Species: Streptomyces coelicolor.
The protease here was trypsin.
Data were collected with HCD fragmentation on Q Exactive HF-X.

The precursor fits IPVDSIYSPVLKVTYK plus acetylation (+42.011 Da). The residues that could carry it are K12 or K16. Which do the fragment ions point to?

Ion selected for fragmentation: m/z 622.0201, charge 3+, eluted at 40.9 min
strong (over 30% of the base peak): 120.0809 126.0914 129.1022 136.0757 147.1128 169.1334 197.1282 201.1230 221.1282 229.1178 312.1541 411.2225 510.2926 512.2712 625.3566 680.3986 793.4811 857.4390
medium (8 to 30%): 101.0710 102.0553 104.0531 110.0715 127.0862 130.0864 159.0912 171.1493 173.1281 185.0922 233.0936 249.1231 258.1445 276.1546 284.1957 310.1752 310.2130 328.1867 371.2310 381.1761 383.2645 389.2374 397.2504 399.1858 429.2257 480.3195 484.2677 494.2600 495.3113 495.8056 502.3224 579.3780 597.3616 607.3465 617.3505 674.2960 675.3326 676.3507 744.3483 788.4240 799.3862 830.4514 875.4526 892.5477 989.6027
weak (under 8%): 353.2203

IPVDSIYSPVLK[+42.0106]VTYK, modified at K12. Looking at y1 at 147.1128, y3 at 411.2225 and y4 at 510.2926, the match is with K12, not with K16.

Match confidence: very high
Assigned peaks:
- 126.0914: imm K(ac)-NH3
- 129.1022: y1-H2O
- 130.0864: y1-NH3
- 136.0757: imm Y
- 147.1128: y1
- 169.1334: int PV-CO
- 173.1281: int SI-CO
- 185.0922: int SP
- 197.1282: int PV
- 201.1230: int SI
- 284.1957: int LK[+42.0106]
- 310.1752: y2
- 310.2130: b3
- 312.1541: int PVD
- 353.2203: int K[+42.0106]VT-H2O
- 371.2310: int K[+42.0106]VT
- 383.2645: int VLK[+42.0106]
- 399.1858: int PVDS
- 411.2225: y3
- 480.3195: int PVLK[+42.0106]
- 494.2600: b5-H2O
- 510.2926: y4
- 512.2712: b5
- 597.3616: a6
- 607.3465: b6-H2O
- 625.3566: b6
- 675.3326: int PVDSIY
- 680.3986: y5
- 788.4240: b7
- 793.4811: y6
- 857.4390: b8-H2O
- 875.4526: b8
- 892.5477: y7
- 989.6027: y8